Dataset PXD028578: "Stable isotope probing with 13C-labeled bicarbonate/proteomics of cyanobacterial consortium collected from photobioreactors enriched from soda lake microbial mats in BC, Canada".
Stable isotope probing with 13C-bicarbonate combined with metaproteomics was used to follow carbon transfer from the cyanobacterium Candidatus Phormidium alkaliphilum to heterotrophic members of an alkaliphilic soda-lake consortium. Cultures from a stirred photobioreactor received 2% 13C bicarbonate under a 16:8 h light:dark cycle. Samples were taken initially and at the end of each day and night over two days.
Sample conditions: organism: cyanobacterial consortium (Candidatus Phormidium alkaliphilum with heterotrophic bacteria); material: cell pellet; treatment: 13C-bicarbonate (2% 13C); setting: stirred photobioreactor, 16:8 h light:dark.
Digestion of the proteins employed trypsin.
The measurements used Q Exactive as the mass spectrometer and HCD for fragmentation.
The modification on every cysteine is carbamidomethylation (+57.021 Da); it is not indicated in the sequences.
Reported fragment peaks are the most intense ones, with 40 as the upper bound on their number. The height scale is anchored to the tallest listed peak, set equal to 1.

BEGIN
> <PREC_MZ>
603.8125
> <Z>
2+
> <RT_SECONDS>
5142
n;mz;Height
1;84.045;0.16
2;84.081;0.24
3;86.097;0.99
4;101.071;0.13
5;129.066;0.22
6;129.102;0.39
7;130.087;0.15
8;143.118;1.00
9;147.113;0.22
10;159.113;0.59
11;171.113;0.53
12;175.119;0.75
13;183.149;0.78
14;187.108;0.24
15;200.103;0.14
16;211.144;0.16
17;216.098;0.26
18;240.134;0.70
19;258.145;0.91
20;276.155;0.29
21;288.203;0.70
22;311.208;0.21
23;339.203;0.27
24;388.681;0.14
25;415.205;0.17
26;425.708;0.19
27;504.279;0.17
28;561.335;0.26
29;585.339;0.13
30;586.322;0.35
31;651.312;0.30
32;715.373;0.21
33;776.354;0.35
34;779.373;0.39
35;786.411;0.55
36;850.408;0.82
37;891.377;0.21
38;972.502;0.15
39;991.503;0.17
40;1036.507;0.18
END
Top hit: GLSVAQM[Oxidation]TDLR
Conf.: near certain, 99%
Modifications: oxidation on M7; Elemental formula: C49H87N15O18S; Monoisotopic mass: 1205.6074 Da; Error: +2.5 ppm; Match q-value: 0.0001; Residues whose order the peaks leave open: G1-L2, T8-D9
Peak assignments: immonium Q-NH3 (84.045); immonium L/I (86.097); immonium Q (101.071); a2 (143.118); int SV-CO (159.113); b2 (171.113); y1 (175.119); int SV (187.108); int AQ (200.103); b3-H2O (240.134); b3 (258.145); y2 (288.203); b4-H2O (339.203); y7++ (425.708); y4 (504.279); y5 (651.312); y6-CH4SO (715.373); y6 (779.373); y7-CH4SO (786.411); y7 (850.408); y9 (1036.507)